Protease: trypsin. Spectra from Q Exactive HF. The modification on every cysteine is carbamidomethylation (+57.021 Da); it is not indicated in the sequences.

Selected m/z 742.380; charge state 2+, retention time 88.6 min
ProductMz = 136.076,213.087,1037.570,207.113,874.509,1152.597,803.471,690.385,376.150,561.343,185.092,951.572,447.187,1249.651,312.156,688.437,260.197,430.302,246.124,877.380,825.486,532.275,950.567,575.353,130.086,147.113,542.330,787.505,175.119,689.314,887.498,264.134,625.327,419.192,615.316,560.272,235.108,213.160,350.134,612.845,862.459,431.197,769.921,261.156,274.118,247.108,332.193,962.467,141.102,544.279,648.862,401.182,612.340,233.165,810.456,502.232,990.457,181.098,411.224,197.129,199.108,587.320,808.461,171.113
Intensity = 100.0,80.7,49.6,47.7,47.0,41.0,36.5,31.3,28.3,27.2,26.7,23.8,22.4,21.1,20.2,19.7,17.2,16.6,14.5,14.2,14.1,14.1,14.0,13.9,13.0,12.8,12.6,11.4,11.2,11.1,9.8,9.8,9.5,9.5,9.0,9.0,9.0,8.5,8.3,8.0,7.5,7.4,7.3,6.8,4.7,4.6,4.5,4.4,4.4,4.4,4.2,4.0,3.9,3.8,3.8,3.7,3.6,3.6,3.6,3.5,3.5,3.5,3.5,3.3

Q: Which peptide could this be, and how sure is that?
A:
  AYPDYALEMGIIK (secure, 99%)

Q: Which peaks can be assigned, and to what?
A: {"130.086": "y1-17", "136.076": "Y immonium", "147.113": "y1", "171.113": "GI internal", "185.092": "PD-28 internal", "207.113": "a2", "213.087": "PD internal", "235.108": "b2", "260.197": "y2", "350.134": "DYA internal", "376.150": "YPD internal", "419.192": "a4", "430.302": "y4", "431.197": "LEMG internal", "447.187": "b4", "560.272": "PDYAL internal", "561.343": "y5", "625.327": "y11(2+)", "689.314": "PDYALE internal", "690.385": "y6", "803.471": "y7", "874.509": "y8", "1037.570": "y9", "1152.597": "y10", "1249.651": "y11"}

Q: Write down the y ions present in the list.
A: y1, y2, y4, y5, y6, y7, y8, y9, y10 and y11.

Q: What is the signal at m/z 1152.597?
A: The ion at m/z 1152.597 is y10, corresponding to the last 10 residues (DYALEMGIIK), charge 1+.